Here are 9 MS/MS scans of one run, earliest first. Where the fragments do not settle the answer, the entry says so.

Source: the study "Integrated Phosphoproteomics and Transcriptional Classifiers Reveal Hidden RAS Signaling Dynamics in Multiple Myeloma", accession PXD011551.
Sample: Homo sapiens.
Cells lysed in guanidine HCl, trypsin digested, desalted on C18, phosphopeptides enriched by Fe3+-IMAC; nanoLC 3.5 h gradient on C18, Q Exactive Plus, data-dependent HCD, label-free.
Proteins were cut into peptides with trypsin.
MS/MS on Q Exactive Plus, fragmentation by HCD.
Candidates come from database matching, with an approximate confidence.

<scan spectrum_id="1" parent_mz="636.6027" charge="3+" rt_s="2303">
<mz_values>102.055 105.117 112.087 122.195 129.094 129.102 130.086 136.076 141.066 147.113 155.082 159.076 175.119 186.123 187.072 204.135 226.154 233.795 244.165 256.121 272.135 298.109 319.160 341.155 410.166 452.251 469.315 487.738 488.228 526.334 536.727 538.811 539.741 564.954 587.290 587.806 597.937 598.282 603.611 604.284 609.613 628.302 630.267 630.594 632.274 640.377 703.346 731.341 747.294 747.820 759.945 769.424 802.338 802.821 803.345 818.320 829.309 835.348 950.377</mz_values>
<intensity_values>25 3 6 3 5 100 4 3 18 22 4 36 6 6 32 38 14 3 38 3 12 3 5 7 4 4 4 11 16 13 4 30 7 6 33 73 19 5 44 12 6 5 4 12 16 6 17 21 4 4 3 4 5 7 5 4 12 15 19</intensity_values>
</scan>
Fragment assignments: 147.11 -> y1 +K | 204.14 -> y2 +G | 319.16 -> y3 +D | 835.35 -> y8 | 950.38 -> y9 +D | 539.74 -> y10++ +K | 272.14 -> b2 +RD | 829.31 -> b7 | 536.73 -> b9++ +KD | 129.10 -> y1-H2O | 130.09 -> y1-NH3 | 186.12 -> y2-H2O | 341.16 -> b3-H3PO4 | 488.23 -> b4-H3PO4 | 632.27 -> b6-H3PO4 | 731.34 -> b7-H3PO4 | 487.74 -> b9-H3PO4++ | 803.35 -> b15-H3PO4++ | 603.61 -> p-H3PO4+++ | 630.27 -> p-H2O+++ | 630.59 -> p-NH3+++ | 112.09 -> imm(R-NH3)
Interpretation: RDS(ph)FSGVKDSNNNSDGK at M+1 - 0.85; alternatively RDSFS(ph)GVKDSNNNSDGK at M+1 - 0.10
The doubt is over which residue is modified.
Share of listed intensity explained: 46%
Cleavages seen: 7 of 16
Protein match: AT-rich interactive domain-containing protein 5B (ARID5B, Q14865)

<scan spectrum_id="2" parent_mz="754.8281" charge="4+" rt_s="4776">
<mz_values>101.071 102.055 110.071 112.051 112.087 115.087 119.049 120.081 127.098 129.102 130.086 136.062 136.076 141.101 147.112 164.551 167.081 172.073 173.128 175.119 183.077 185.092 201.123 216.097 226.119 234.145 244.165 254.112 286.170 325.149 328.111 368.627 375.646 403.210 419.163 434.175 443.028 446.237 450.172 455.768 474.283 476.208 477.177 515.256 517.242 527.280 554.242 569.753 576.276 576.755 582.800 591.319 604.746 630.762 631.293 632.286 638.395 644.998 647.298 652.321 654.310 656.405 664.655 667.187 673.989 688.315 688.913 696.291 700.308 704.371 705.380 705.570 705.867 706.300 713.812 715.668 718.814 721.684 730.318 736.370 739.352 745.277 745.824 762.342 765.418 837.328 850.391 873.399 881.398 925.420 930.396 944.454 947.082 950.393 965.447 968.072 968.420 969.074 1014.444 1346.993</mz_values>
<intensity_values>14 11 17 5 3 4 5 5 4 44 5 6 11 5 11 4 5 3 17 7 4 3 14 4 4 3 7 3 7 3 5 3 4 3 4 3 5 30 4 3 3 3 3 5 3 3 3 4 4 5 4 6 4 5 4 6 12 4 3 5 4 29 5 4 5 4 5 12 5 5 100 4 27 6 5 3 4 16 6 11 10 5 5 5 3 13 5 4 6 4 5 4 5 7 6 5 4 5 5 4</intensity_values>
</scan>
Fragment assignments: 175.12 -> y1 +R | 446.24 -> y4 +PSS | 375.65 -> y6++ +HS(ph) | 837.33 -> y7 +S | 419.16 -> y7++ | 950.39 -> y8 +I | 576.76 -> y10++ +TT | 930.40 -> y16++ | 1014.44 -> y18++ +PA | 968.07 -> y26+++ | 201.12 -> b2 +LS | 515.26 -> y5-H3PO4 | 652.32 -> y6-H3PO4 | 739.35 -> y7-H3PO4 | 696.29 -> y12-NH3++ | 881.40 -> y16-H3PO4++ | 965.45 -> y18-H3PO4++ | 569.75 -> b11-H2O++ | 713.81 -> b14-H2O++ | 173.13 -> a2 | 477.18 -> internal-QNSM(ox) | 101.07 -> imm(Q) | 110.07 -> imm(H) | 112.09 -> imm(R-NH3) | 136.08 -> imm(Y)
Interpretation: LSQNSM(ox)HSSPASSNYQQTTISHS(ph)PSSR at M+1 - 0.75; alternatively LSQN(deam)SM(ox)HSSPASSNYQQTTISHS(ph)PSSR - 0.10
The 1 Da shift has two readings: isotope or deamidation.
Protein match: Nipped-B-like protein (NIPBL, Q6KC79)

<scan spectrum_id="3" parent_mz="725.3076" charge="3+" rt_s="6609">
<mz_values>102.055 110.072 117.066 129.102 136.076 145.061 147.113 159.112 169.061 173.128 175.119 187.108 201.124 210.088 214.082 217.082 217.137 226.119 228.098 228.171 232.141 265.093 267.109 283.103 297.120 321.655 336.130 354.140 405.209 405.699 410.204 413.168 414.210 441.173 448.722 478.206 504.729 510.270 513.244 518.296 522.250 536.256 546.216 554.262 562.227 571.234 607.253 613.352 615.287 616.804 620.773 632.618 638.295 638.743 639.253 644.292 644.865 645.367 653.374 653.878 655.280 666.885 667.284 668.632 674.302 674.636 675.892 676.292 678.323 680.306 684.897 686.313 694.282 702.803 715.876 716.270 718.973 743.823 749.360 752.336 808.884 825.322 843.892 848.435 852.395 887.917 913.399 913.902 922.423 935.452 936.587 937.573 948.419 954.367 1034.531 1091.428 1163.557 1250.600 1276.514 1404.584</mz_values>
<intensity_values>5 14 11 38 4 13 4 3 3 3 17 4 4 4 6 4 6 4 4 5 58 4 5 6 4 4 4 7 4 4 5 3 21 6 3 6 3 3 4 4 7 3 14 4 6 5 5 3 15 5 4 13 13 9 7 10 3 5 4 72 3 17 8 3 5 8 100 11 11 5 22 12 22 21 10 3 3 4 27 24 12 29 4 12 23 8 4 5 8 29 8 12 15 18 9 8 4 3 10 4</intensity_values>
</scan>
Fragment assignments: 175.12 -> y1 +R | 232.14 -> y2 +G | 478.21 -> y4 +MD | 607.25 -> y5 +E | 694.28 -> y6 +S | 825.32 -> y7 +M | 413.17 -> y7++ | 954.37 -> y8 +E | 1091.43 -> y9 +H | 546.22 -> y9++ | 1276.51 -> y11 +GQ | 1404.58 -> y12 +K | 702.80 -> y12++ | 752.34 -> y13++ +V | 808.88 -> y14++ +I | 852.40 -> y15++ +S | 887.92 -> y16++ +A | 145.06 -> b2 +GS | 743.82 -> y13-NH3++ | 843.89 -> y15-NH3++ | 922.42 -> y17-H3PO4++ | 214.08 -> b3-H2O | 1250.60 -> b13-H3PO4 | 117.07 -> a2 | 718.97 -> p-H2O+++ | 102.06 -> imm(E) | 110.07 -> imm(H)
Interpretation: GSSS(ph)ASIVKGQHEMSEMDGR at M+1 - 0.80; alternatively GSS(ph)SASIVKGQHEMSEMDGR at M+1 - 0.15
The doubt is over which residue is modified.
Protein match: Desmoglein-2 (DSG2, Q14126)

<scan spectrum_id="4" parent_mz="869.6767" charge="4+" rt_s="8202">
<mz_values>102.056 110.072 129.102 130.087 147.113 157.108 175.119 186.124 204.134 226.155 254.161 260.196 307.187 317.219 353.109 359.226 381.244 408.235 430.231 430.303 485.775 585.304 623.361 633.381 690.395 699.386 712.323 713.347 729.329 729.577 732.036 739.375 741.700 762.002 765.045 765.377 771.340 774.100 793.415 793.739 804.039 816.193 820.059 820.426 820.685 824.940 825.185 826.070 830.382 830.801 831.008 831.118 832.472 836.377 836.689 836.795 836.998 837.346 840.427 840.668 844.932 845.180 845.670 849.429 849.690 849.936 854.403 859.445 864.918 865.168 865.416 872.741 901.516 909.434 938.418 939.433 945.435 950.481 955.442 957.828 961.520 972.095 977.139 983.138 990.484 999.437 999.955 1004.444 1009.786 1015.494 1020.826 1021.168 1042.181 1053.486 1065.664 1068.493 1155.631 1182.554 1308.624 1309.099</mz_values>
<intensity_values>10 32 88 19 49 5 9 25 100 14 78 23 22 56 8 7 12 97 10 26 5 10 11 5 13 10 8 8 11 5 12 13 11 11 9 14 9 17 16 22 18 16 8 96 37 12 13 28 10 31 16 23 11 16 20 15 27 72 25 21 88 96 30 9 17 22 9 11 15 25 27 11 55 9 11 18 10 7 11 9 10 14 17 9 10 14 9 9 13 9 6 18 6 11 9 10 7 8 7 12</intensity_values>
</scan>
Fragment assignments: 147.11 -> y1 +K | 204.13 -> y2 +G | 317.22 -> y3 +I | 430.30 -> y4 +I | 901.52 -> y8 | 1182.55 -> y10 +NS(ph) | 712.32 -> y19+++ | 1308.62 -> y24++ | 872.74 -> y24+++ | 990.48 -> y27+++ +PKK | 254.16 -> b2 +RP | 859.45 -> b7 | 430.23 -> b7++ | 739.38 -> b13++ | 765.05 -> b21+++ | 1053.49 -> b28+++ | 129.10 -> y1-H2O | 130.09 -> y1-NH3 | 186.12 -> y2-H2O | 485.78 -> y9-H3PO4++ | 1155.63 -> y11-H3PO4 | 950.48 -> y18-H3PO4++ | 307.19 -> b3-H2O | 408.24 -> b4-H3PO4 | 633.38 -> b6-H3PO4 | 713.35 -> b6-H2O | 381.24 -> b7-H3PO4++ | 690.40 -> b13-H3PO4++ | 844.93 -> p-H3PO4++++ | 864.92 -> p-H2O++++ | 865.17 -> p-NH3++++ | 585.30 -> internal-PC(cam)TII | 102.06 -> imm(E) | 110.07 -> imm(H) | 765.38 -> b21+++ 13C | 845.18 -> p-H3PO4++++ 13C | 865.42 -> p-NH3++++ 13C
Interpretation: RPAT(ph)PKKPVGEVHSQFSTGHANS(ph)PC(cam)TIIIGK at M+1 - 0.85
Share of listed intensity explained: 51%
Cleavages seen: 11 of 30
Protein match: Proliferation marker protein Ki-67 (MKI67, P46013)

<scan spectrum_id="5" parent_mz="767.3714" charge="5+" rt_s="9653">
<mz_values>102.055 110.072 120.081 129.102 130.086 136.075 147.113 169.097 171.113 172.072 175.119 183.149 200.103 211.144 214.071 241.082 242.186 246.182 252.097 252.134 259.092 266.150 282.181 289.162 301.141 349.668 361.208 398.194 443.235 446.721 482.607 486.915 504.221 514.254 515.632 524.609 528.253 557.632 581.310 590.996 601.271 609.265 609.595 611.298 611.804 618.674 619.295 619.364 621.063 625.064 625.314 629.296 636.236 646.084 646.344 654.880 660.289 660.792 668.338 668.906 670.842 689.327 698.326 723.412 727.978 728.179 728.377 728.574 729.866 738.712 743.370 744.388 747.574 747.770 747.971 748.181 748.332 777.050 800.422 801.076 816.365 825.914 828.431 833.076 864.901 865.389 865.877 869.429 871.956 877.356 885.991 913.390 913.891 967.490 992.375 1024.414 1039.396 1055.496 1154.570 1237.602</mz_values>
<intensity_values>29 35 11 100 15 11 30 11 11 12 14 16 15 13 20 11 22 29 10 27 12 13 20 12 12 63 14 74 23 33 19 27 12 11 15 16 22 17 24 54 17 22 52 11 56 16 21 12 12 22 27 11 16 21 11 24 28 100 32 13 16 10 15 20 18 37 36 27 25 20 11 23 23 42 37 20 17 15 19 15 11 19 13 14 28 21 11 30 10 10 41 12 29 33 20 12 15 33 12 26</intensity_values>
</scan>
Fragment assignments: 175.12 -> y1 +R | 619.36 -> y12++ | 654.88 -> y13++ +A | 723.41 -> y14++ +H | 482.61 -> y14+++ | 515.63 -> y15+++ +V | 885.99 -> y17++ +PE | 591.00 -> y17+++ | 743.37 -> y20+++ +FET(ph) | 777.05 -> y21+++ +T | 833.08 -> y23+++ +PA | 504.22 -> b4 | 601.27 -> b5 +P | 301.14 -> b5++ | 698.33 -> b6 +P | 349.67 -> b6++ | 398.19 -> b7++ +P | 446.72 -> b8++ +P | 1055.50 -> b9 +Y | 528.25 -> b9++ | 1154.57 -> b10 +V | 967.49 -> y18-H2O++ | 1237.60 -> b11-H3PO4 | 747.57 -> p-H3PO4^5 | 102.06 -> imm(E) | 110.07 -> imm(H) | 120.08 -> imm(F) | 136.08 -> imm(Y) | 747.77 -> p-H3PO4^5 13C | 747.97 -> p-H3PO4^5 13C2
Interpretation: MSREPPPPYVT(ph)PATFET(ph)PEVHAGTGVVGNKPRPR at M+1 - 0.60; alternatively MSREPPPPYVT(ph)PAT(ph)FETPEVHAGTGVVGNKPRPR at M+1 - 0.15; alternatively MSREPPPPYVTPAT(ph)FET(ph)PEVHAGTGVVGNKPRPR at M+1 - 0.10
The doubt is over which residue is modified.
Protein match: Splicing factor ESS-2 homolog (ESS2, Q96DF8)

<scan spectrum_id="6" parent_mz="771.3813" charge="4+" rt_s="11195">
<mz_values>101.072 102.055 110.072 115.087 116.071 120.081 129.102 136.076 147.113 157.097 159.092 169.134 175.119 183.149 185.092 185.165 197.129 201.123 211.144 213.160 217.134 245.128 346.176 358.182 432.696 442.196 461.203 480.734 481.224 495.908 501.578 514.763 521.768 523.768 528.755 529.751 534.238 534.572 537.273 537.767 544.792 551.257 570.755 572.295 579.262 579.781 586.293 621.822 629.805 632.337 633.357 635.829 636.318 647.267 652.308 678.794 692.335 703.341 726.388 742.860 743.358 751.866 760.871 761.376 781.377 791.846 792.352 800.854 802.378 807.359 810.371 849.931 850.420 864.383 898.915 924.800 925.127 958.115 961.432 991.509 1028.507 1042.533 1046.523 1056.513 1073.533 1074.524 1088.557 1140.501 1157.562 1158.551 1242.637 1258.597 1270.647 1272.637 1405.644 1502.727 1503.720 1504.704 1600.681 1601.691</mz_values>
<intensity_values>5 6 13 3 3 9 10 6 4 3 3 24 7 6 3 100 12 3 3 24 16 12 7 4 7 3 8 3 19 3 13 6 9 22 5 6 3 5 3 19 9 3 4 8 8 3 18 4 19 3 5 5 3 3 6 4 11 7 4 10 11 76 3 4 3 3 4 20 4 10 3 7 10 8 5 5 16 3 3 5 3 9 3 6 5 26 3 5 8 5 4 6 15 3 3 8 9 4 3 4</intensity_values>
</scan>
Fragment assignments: no assignments
Interpretation: none found

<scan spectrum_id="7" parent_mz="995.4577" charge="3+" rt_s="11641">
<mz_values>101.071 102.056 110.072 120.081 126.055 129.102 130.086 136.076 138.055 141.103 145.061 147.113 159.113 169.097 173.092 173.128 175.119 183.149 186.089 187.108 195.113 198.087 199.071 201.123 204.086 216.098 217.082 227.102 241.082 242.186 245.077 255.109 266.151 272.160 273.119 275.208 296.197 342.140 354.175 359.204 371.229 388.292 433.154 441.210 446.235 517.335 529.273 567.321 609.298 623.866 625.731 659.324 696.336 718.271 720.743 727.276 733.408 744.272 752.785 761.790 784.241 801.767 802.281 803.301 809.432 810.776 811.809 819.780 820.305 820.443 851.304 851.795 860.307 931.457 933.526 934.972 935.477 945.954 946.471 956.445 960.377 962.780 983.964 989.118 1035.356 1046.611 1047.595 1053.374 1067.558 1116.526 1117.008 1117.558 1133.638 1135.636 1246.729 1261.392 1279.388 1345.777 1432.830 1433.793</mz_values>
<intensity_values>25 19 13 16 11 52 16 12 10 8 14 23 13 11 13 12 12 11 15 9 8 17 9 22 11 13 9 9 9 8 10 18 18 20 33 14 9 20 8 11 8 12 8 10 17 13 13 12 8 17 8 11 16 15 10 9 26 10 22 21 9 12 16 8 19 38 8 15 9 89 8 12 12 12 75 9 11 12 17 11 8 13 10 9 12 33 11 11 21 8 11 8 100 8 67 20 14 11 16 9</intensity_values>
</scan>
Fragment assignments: 147.11 -> y1 +K | 275.21 -> y2 +K | 388.29 -> y3 +L | 517.34 -> y4 +E | 733.41 -> y6 +SE | 820.44 -> y7 +S | 933.53 -> y8 +L | 1046.61 -> y9 +L | 1133.64 -> y10 +S | 567.32 -> y10++ | 1246.73 -> y11 +I | 623.87 -> y11++ | 1432.83 -> y13 +SV | 245.08 -> b2 +ED | 784.24 -> b7 | 819.78 -> b15++ | 129.10 -> y1-H2O | 130.09 -> y1-NH3 | 1053.37 -> b10-H3PO4 | 1261.39 -> b11-H2O | 727.28 -> b14-H3PO4++ | 810.78 -> b15-H2O++ | 860.31 -> b16-H2O++ | 960.38 -> b18-H2O++ | 102.06 -> a1 | 217.08 -> a2 | 989.12 -> p-H2O+++ | 145.06 -> internal-SG | 159.11 -> internal-SV-CO | 169.10 -> internal-SV-H2O | 173.13 -> internal-SL-CO | 186.09 -> internal-GQ | 187.11 -> internal-SV | 198.09 -> internal-QS-H2O | 201.12 -> internal-SL | 216.10 -> internal-QS | 242.19 -> internal-LK | 255.11 -> internal-QSG-H2O | 273.12 -> internal-QSG | 371.23 -> internal-ELK | 433.15 -> internal-SSEE | 101.07 -> imm(Q) | 110.07 -> imm(H)
Interpretation: EDDDGDHS(ph)SLQSGQSVISLLSSEELKK at M+1 - 0.40; alternatively EDDDGDHSS(ph)LQSGQSVISLLSSEELKK at M+1 - 0.30; alternatively EDDDGDHSSLQS(ph)GQSVISLLSSEELKK at M+1 - 0.25
The doubt is over which residue is modified.
Protein match: Pro-interleukin-16 (IL16, Q14005)

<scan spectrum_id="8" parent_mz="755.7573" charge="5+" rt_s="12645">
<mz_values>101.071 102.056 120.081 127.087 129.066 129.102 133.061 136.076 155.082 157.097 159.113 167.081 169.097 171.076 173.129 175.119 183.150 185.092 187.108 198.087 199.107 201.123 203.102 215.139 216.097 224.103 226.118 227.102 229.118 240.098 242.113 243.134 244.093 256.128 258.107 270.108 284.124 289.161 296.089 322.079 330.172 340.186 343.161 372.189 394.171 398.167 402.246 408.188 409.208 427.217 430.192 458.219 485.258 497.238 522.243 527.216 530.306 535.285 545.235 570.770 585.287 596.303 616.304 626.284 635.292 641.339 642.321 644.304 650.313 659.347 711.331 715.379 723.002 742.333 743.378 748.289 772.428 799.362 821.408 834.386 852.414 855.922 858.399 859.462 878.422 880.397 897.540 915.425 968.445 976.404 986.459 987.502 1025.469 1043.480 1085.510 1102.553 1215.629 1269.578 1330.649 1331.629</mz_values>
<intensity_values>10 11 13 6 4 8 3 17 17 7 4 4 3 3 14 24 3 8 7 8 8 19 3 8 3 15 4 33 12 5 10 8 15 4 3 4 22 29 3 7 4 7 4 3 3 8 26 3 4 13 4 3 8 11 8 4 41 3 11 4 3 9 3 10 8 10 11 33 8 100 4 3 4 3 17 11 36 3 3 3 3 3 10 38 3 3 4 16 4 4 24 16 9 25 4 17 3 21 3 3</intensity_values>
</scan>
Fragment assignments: 175.12 -> y1 +R | 289.16 -> y2 +N | 402.25 -> y3 +L | 530.31 -> y4 +Q | 659.35 -> y5 +E | 330.17 -> y5++ | 772.43 -> y6 +I | 859.46 -> y7 +S | 1102.55 -> y9 +DQ | 1215.63 -> y10 +I | 1330.65 -> y11 +D | 1025.47 -> y18++ | 545.24 -> b5 | 644.30 -> b6 +V | 743.38 -> b7 +V | 858.40 -> b8 +N(deam) | 915.43 -> b9 +G | 986.46 -> b10 +A | 1043.48 -> b11 +G | 1269.58 -> b13 +PE | 641.34 -> y5-H2O | 642.32 -> y5-NH3 | 485.26 -> y8-H2O++ | 1085.51 -> y9-NH3 | 855.92 -> y15-H2O++ | 527.22 -> b5-H2O | 626.28 -> b6-H2O | 968.45 -> b10-H2O | 715.38 -> a7 | 127.09 -> internal-PG-CO | 129.07 -> internal-GA | 155.08 -> internal-PG | 157.10 -> internal-SP-CO | 167.08 -> internal-SP-H2O | 173.13 -> internal-LS-CO | 185.09 -> internal-SP | 198.09 -> internal-QS-H2O | 199.11 -> internal-PT | 201.12 -> internal-LS | 215.14 -> internal-TL | 216.10 -> internal-QS | 224.10 -> internal-PGS-H2O | 226.12 -> internal-AGP | 227.10 -> internal-PE | 229.12 -> internal-LD | 240.10 -> internal-EQ-H2O | 242.11 -> internal-PGS | 243.13 -> internal-EL | 244.09 -> internal-DQ | 256.13 -> internal-TGP | 258.11 -> internal-EQ | 270.11 -> internal-PGD | 284.12 -> internal-GPE | 322.08 -> internal-GPS(ph) | 340.19 -> internal-PEL | 343.16 -> internal-DQV | 398.17 -> internal-PGDQ | 427.22 -> internal-PELS | 497.24 -> internal-PGDQV | 585.29 -> internal-PELSTG | 596.30 -> internal-PGDQVV | 101.07 -> imm(Q) | 102.06 -> imm(E) | 120.08 -> imm(F)
Interpretation: FPGDQVVN(deam)GAGPELSTGPS(ph)PGSPTLDIDQSIEQLNR at M+1 - 0.90
Share of listed intensity explained: 83%
Cleavages seen: 19 of 35
Protein match: Tensin-3 (TNS3, Q68CZ2)

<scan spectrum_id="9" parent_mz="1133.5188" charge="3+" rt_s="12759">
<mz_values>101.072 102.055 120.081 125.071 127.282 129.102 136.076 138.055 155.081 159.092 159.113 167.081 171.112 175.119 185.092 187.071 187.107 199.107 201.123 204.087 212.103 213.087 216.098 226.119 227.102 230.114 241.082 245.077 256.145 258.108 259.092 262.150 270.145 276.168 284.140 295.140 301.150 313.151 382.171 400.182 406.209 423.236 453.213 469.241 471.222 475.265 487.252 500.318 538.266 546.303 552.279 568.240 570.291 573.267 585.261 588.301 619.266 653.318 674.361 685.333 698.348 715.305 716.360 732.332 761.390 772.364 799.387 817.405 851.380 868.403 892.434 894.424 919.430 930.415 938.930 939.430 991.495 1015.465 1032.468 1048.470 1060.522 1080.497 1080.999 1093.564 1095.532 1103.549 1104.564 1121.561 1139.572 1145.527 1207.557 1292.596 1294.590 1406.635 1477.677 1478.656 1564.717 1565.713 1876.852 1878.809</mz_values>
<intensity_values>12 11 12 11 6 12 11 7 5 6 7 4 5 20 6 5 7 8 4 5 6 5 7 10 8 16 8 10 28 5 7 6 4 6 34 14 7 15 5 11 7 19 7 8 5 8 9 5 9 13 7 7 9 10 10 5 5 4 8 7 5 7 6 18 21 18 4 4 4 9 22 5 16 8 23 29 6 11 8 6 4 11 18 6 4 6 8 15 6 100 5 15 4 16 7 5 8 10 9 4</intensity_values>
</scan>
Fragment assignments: 175.12 -> y1 +R | 276.17 -> y2 +T | 423.24 -> y3 +F | 538.27 -> y4 +D | 685.33 -> y5 +F | 772.36 -> y6 +S | 919.43 -> y7 +F | 1048.47 -> y8 +E | 1145.53 -> y9 +P | 573.27 -> y9++ | 1292.60 -> y10 +F | 1406.64 -> y11 +N | 1477.68 -> y12 +A | 1564.72 -> y13 +S | 1876.85 -> y16 +PSQ | 938.93 -> y16++ | 1080.50 -> y18++ +PW | 187.11 -> b2 +SV | 487.25 -> b5 +TQA | 588.30 -> b6 +T | 716.36 -> b7 +Q | 817.41 -> b8 +T | 406.21 -> y3-NH3 | 930.42 -> y16-NH3++ | 270.15 -> b3-H2O | 469.24 -> b5-H2O | 570.29 -> b6-H2O | 698.35 -> b7-H2O | 1139.57 -> b12-H3PO4 | 159.11 -> a2 | 295.14 -> internal-PSQ-H2O | 301.15 -> internal-TQA | 313.15 -> internal-PSQ | 400.18 -> internal-PSQS | 471.22 -> internal-PSQSA | 585.26 -> internal-PSQSAN | 101.07 -> imm(Q) | 102.06 -> imm(E) | 120.08 -> imm(F) | 159.09 -> imm(W) | 939.43 -> y16++ 13C | 1081.00 -> y18++ 13C | 1565.71 -> y13 13C
Interpretation: SVTQATQTS(ph)PGVPWPSQSANFPEFSFDFTR at M+2 - 0.95
Share of listed intensity explained: 53%
Cleavages seen: 20 of 29
Protein match: Bridge-like lipid transfer protein family member 3B (BLTP3B, A0JNW5)